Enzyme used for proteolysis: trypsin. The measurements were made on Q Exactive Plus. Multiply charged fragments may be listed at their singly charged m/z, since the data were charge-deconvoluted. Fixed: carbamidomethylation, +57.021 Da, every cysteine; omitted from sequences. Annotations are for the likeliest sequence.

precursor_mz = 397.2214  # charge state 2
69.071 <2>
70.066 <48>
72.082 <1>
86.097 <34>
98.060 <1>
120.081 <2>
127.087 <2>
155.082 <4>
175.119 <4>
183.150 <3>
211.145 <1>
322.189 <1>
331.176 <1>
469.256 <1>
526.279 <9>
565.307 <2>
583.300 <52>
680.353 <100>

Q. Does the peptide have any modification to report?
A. The answer is no.

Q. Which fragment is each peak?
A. y1 +R = 175.12, y2 +F = 322.19, y3 +F = 469.26, y4 +G = 526.28, y5 +G = 583.30, y6 +P = 680.35, b2 +IP = 211.15, a2 = 183.15, PG-CO internal = 127.09, PG internal = 155.08, imm. P = 70.07, imm. L/I = 86.10, imm. F = 120.08

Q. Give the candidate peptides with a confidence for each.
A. IPGGFFR
ID confidence: 0.99

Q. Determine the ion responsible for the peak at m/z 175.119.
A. Identity of m/z 175.119: y1 - the last residue (R), charge 1+.

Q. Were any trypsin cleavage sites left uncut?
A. Missed sites: 0.